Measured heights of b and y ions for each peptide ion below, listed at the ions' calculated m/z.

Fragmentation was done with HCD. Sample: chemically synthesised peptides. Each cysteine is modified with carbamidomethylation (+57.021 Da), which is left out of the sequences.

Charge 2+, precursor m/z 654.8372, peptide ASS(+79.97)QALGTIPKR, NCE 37
175.119 16 y1
303.214 1 y2
392.756 2 y7²⁺
400.267 37 y3
428.274 1 y8²⁺
513.351 9 y4
614.398 14 y5
671.420 100 y6
784.504 58 y7
855.541 46 y8
983.600 7 y9

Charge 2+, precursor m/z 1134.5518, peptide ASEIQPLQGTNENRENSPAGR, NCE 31
159.076 14 b2
175.119 36 y1
288.119 95 b3
400.230 68 y4
401.203 68 b4
487.262 36 y5
529.262 14 b5
601.305 55 y6
701.327 18 y13²⁺
730.348 27 y7
739.398 14 b7
765.356 14 y14²⁺
870.425 95 y16²⁺
934.454 23 y17²⁺
983.467 18 b18²⁺
990.996 100 y18²⁺
1000.492 36 y9
1047.496 14 b20²⁺
1055.517 32 y19²⁺
1099.033 14 y20²⁺
1667.798 23 b15

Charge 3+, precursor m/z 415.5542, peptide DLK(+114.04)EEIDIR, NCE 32
175.119 38 y1
229.118 10 b2
288.203 100 y2
403.230 40 y3
471.256 11 b3
516.314 21 y4
645.357 14 y5
729.341 3 b5
774.399 13 y6

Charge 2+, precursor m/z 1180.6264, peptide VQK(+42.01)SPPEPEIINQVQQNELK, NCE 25
228.134 2 b2
260.197 1 y2
398.240 13 b3
485.272 23 b4
503.282 4 y4
582.325 1 b5
631.341 3 y5
759.400 8 y6
808.420 13 b7
858.468 3 y7
929.489 1 b16²⁺
938.494 100 y16²⁺
982.010 11 y17²⁺
986.527 3 y8
1067.063 6 y18²⁺
1100.569 8 y9
1147.599 1 b10
1213.654 4 y10
1260.683 1 b11
1326.738 3 y11
1552.833 15 y13
1778.928 4 y15
1875.981 11 y16

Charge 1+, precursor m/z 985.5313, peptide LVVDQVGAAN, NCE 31
204.098 15 y2
213.160 67 b2
312.228 45 b3
332.156 17 y4
427.255 33 b4
431.225 28 y5
555.314 100 b5
654.382 52 b6
711.404 17 b7
782.441 18 b8

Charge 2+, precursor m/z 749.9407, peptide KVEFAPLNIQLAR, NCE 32
175.119 4 y1
228.171 7 b2
246.156 1 y2
357.213 8 b3
359.240 2 y3
462.785 6 y8²⁺
487.299 2 y4
498.303 2 y9²⁺
504.282 4 b4
575.319 15 b5
600.383 2 y5
714.426 5 y6
827.510 3 y7
924.562 100 y8
995.600 32 y9
1142.668 28 y10
1253.725 3 b11
1271.711 42 y11
1370.779 15 y12

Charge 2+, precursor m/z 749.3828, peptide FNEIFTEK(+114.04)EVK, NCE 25
147.113 8 y1
246.181 6 y2
262.119 34 b2
375.224 4 y3
391.161 64 b3
497.764 2 y7²⁺
504.245 20 b4
554.306 2 y8²⁺
617.362 10 y4
618.827 7 y9²⁺
651.314 5 b5
675.849 8 y10²⁺
746.404 12 y5
752.361 2 b6
847.452 38 y6
881.404 1 b7
994.520 100 y7
1107.604 33 y8
1123.542 2 b8
1236.647 23 y9
1252.584 2 b9
1350.690 2 y10
1351.653 5 b10

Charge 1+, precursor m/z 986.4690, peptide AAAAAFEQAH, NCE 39
143.081 29 b2
156.077 100 y1
214.119 90 b3
227.114 34 y2
285.156 77 b4
355.172 5 y3
356.193 27 b5
484.215 5 y4
503.261 6 b6
631.283 3 y5
632.304 2 b7

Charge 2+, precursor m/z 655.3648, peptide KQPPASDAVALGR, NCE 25
232.140 1 y2
257.161 7 b2
416.262 2 y4
478.762 4 y10²⁺
527.288 100 y11²⁺
586.367 2 y6
591.317 3 y12²⁺
701.394 1 y7
788.426 1 y8
956.516 6 y10
1053.569 46 y11

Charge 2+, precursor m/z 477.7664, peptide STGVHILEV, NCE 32
118.086 100 y1
189.087 44 b2
241.622 3 b5²⁺
246.108 3 b3
247.129 8 y2
298.164 5 b6²⁺
345.177 3 b4
419.227 4 b8²⁺
482.236 81 b5
595.320 84 b6
610.356 11 y5
708.404 56 b7
766.446 26 y7
837.446 39 b8

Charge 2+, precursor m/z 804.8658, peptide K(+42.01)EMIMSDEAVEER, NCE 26
175.119 4 y1
300.155 54 b2
304.162 6 y2
431.196 61 b3
433.204 13 y3
532.273 6 y4
544.280 19 b4
603.310 8 y5
675.320 6 b5
732.352 10 y6
847.379 13 y7
934.411 54 y8
1006.422 1 b8
1065.452 100 y9
1077.459 2 b9
1176.527 2 b10
1178.536 41 y10
1309.576 55 y11
1438.619 8 y12

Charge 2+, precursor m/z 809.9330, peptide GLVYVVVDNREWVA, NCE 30
171.113 23 b2
189.123 15 y2
270.181 87 b3
433.245 49 b4
504.245 2 y4
532.313 40 b5
622.835 2 b11²⁺
631.381 14 b6
660.346 6 y5
715.875 6 b12²⁺
730.450 3 b7
765.409 3 b13²⁺
774.389 37 y6
889.416 43 y7
988.485 64 y8
1087.553 100 y9
1115.621 4 b10
1186.621 44 y10
1244.663 24 b11
1349.685 31 y11
1430.743 16 b12

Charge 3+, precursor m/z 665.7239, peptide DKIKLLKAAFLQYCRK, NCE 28
147.113 32 y1
244.129 47 b2
357.213 33 b3
455.808 6 b8²⁺
463.245 12 y3
485.308 7 b4
491.326 9 b9²⁺
507.763 11 y7²⁺
543.282 8 y8²⁺
564.861 15 b10²⁺
578.800 16 y9²⁺
598.392 10 b5
621.403 10 b11²⁺
626.308 34 y4
642.848 13 y10²⁺
685.432 7 b12²⁺
699.390 33 y11²⁺
711.476 11 b6
754.366 48 y5
755.932 45 y12²⁺
819.979 100 y13²⁺
867.451 26 y6
876.521 67 y14²⁺
1014.519 13 y7
1085.556 14 y8
1156.593 6 y9